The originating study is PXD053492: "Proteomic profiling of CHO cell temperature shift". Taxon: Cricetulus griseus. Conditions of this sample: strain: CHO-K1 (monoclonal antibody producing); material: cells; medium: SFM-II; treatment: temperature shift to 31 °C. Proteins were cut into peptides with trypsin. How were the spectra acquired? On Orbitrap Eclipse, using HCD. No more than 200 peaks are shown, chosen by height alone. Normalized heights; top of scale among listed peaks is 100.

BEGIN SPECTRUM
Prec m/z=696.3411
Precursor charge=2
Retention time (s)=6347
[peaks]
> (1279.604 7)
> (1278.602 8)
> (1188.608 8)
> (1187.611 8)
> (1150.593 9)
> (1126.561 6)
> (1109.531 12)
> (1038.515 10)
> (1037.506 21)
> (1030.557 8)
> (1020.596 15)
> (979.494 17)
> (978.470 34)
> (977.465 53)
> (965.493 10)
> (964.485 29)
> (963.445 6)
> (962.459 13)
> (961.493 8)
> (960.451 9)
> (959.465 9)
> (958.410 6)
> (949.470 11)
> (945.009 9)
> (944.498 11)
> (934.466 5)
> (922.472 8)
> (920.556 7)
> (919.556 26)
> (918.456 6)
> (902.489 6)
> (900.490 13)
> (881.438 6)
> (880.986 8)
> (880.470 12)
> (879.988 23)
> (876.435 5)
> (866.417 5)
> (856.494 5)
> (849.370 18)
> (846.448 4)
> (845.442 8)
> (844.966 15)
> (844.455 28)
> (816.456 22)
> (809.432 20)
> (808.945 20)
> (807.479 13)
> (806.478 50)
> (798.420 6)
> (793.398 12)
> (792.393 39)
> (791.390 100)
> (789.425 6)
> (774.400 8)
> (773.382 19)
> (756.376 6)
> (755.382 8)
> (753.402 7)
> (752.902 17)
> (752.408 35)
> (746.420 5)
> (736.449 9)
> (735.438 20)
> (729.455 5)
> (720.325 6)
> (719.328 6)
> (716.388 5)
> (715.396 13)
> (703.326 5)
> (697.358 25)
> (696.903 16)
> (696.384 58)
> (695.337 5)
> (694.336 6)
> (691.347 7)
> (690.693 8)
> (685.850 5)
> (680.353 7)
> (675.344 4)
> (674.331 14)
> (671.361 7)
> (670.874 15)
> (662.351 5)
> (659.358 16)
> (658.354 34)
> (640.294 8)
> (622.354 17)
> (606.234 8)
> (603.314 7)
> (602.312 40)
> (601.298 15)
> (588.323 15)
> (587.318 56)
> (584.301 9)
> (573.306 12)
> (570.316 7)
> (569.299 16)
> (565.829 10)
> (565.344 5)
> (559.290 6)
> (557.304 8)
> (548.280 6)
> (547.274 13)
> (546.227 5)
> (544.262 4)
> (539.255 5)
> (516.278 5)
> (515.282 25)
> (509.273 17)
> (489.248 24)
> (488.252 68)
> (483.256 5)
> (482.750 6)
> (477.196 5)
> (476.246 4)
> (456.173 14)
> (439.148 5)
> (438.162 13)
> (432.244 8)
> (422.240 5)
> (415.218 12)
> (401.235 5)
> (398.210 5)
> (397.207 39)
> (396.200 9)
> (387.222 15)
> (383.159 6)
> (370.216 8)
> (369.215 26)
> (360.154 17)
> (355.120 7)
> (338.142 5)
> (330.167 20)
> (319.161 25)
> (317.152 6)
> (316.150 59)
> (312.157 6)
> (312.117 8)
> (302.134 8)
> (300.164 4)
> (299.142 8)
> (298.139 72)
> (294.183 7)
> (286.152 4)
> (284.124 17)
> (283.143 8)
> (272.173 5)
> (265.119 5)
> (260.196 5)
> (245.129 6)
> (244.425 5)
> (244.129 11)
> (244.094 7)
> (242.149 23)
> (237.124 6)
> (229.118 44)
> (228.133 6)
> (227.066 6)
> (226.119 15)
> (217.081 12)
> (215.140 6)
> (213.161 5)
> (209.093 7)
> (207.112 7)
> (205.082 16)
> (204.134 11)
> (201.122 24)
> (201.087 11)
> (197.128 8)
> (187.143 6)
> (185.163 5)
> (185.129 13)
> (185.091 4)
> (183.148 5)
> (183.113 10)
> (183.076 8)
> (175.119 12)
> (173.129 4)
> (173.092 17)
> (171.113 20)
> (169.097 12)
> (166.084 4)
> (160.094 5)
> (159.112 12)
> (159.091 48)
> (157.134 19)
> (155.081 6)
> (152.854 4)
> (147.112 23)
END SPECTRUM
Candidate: IDSVWPFDKVAD - 0.99
Modified residues: none
Chemical formula: C65H94N14O20
Precursor error: -6.6 ppm
Matched intensity: 37%
Bonds covered: 9 of 11
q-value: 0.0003
Stretches of unproven order: K9-V10, A11-D12
Ions assigned: y(2) (205.082), y(4) (432.244), y(5) (547.274), y(6) (694.336), y(7) (791.390), y(7)²⁺ (396.200), y(8) (977.465), y(11) (1278.602), b(2) (229.118), b(3) (316.150), b(4) (415.218), b(5) (601.298), b(8) (960.451), b(10) (1187.611), y(7)-H2O (773.382), y(8)-H2O (959.465), b(3)-H2O (298.139), b(4)-H2O (397.207), a(2) (201.122), a(4) (387.222), a(5) (573.306), DSV-H2O internal (284.124), DSV internal (302.134), PFD internal (360.154), PFDK internal (488.252), PFDKV internal (587.318), PFDKVA internal (658.354), W immonium (159.091), W immonium 13C (160.094), b(3)-H2O 13C (299.142), b(3) 13C (317.152), b(4)-H2O 13C (398.210), y(5) 13C (548.280), PFDKV internal 13C (588.323), PFDKVA internal 13C (659.358), y(6) 13C (695.337), y(7) 13C (792.393), y(7) 13C2 (793.398), y(8) 13C (978.470), b(10) 13C (1188.608), y(11) 13C (1279.604)